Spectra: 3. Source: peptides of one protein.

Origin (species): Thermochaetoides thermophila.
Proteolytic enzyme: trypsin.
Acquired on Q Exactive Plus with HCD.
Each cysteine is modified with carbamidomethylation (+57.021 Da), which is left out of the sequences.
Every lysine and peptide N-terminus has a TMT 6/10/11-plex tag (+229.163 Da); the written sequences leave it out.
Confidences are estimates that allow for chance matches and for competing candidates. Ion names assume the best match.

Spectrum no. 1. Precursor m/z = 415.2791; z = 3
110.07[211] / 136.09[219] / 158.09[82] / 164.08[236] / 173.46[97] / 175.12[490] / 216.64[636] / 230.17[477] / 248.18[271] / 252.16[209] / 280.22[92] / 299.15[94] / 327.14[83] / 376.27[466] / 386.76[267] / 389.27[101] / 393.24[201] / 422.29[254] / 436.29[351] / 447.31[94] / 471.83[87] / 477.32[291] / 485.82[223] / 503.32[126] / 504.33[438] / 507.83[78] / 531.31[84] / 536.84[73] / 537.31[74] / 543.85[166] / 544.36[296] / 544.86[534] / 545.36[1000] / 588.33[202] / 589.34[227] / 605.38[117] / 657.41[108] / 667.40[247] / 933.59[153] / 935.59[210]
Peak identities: 175.12 [y1], 657.41 [y6], 386.76 [b3 2+], 436.29 [b4 2+], 485.82 [b5 2+], 158.09 [y1-NH3], 230.17 [intact tag]
Potential peptides:
#1 KANVVVR 98%

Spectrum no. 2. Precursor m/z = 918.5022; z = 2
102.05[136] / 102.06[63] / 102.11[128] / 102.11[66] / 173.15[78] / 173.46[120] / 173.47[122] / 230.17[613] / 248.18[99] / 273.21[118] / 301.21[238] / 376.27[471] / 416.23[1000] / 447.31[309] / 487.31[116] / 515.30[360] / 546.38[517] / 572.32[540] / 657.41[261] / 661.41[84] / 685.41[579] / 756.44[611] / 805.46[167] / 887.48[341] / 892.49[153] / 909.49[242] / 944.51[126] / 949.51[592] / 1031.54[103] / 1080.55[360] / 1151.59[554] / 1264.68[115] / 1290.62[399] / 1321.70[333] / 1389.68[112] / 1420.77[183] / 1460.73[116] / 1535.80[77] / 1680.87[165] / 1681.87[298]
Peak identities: 376.27 [y1], 447.31 [y2], 546.38 [y3], 661.41 [y4], 805.46 [y6], 892.49 [y7], 949.51 [y8], 1080.55 [y9], 1151.59 [y10], 1264.68 [y11], 1321.70 [y12], 1420.77 [y13], 1535.80 [y14], 301.21 [b1], 416.23 [b2], 515.30 [b3], 572.32 [b4], 685.41 [b5], 756.44 [b6], 887.48 [b7], 944.51 [b8], 1031.54 [b9], 1290.62 [b12], 1389.68 [b13], 1460.73 [b14], 273.21 [a1], 487.31 [a3], 657.41 [a5], 909.49 [precursor-H2O 2+], 230.17 [intact tag]
Potential peptides:
#1 ADVGIAMGSGSDVAK 99%

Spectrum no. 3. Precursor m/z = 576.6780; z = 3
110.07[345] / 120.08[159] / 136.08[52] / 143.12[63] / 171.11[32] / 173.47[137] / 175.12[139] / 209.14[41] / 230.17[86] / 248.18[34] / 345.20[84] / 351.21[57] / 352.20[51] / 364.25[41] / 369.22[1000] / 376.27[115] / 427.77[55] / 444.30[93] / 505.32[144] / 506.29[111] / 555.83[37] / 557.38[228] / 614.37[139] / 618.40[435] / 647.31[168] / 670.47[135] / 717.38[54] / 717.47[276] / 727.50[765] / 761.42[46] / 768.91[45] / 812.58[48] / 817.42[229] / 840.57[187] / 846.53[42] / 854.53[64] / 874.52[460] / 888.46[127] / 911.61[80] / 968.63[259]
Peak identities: 175.12 [y1], 369.22 [y3], 647.31 [y5], 817.42 [y7], 888.46 [y8], 444.30 [b2], 557.38 [b3], 670.47 [b4], 727.50 [b5], 840.57 [b6], 911.61 [b7], 968.63 [b8], 351.21 [y3-H2O], 352.20 [y3-NH3], 812.58 [a6], 143.12 [internal LG-CO], 171.11 [internal LG], 136.08 [Imm-Y], 230.17 [intact tag]
Potential peptides:
#1 LTLLGLAGIYDPPR 99%

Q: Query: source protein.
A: P-type Na(+) transporter (CTHT_0030720, G0S451, Chaetomium thermophilum).

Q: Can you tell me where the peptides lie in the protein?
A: KANVVVR (355-361), LTLLGLAGIYDPPR (663-676), ADVGIAMGSGSDVAK (792-806).

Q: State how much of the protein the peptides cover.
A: 3% coverage, from 36 of 1158 residues.